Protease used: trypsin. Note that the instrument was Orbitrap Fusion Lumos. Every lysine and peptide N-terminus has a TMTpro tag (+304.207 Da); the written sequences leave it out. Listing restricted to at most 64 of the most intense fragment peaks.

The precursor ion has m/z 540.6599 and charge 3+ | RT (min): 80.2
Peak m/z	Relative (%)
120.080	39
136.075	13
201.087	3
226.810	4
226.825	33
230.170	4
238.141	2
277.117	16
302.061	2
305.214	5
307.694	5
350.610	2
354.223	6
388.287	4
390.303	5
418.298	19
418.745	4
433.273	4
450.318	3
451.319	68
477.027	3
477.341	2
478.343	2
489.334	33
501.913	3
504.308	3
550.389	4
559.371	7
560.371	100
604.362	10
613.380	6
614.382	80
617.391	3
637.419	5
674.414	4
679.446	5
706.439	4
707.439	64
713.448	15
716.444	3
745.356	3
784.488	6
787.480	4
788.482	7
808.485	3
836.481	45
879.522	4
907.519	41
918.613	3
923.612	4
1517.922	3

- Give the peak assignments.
  451.319	y1 +K
614.382	y2 +Y
307.694	y2^2
713.448	y3 +V
784.488	y4 +A
418.298	b1 +I
489.334	b2 +A
560.371	b3 +A
707.439	b4 +F
836.481	b5 +E
907.519	b6 +A
390.303	a1
679.446	a4
808.485	a5
879.522	a6
201.087	internal EA
277.117	internal FE
120.080	immonium F
136.075	immonium Y
305.214	intact tag

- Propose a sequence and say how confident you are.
  IAAFEAVYK [confident]

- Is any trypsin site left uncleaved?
  Zero.

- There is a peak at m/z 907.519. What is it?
  mz=907.519; ion=b6; description=the first 6 residues (IAAFEA), charge 1+